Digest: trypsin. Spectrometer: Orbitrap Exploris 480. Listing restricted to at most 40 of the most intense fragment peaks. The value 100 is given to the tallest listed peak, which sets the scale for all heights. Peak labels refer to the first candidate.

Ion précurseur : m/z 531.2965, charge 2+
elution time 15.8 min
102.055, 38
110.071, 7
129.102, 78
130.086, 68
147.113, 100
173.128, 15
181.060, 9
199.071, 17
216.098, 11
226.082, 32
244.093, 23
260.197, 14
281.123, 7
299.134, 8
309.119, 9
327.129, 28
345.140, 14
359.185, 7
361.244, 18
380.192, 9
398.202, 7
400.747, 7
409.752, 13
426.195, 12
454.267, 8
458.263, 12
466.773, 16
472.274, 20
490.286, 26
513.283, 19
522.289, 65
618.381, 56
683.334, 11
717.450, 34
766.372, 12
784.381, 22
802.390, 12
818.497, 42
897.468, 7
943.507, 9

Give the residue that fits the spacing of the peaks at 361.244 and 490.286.
The observed gap, 129.042, agrees with the residue mass of glutamate (E), 129.043.

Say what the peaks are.
147.113 -> y1+; 260.197 -> y2+; 361.244 -> y3+; 490.286 -> y4+; 618.381 -> y5+; 717.450 -> y6+; 818.497 -> y7+; 409.752 -> y7++; 466.773 -> y8++; 244.093 -> b2+; 345.140 -> b3+; 802.390 -> b7+; 129.102 -> y1-H2O+; 130.086 -> y1-NH3+; 472.274 -> y4-H2O+; 400.747 -> y7-H2O++; 458.263 -> y8-NH3++; 226.082 -> b2-H2O+; 327.129 -> b3-H2O+; 426.195 -> b4-H2O+; 683.334 -> b6-H2O+; 784.381 -> b7-H2O+; 897.468 -> b8-H2O+; 102.055 -> a1+; 216.098 -> a2+; 522.289 -> precursor-H2O++

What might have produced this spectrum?
ENTVKETIK
Probability: 0.99
Not ruled out: n/a

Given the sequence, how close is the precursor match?
theoretical_mz=531.2955; error=+1.9 ppm.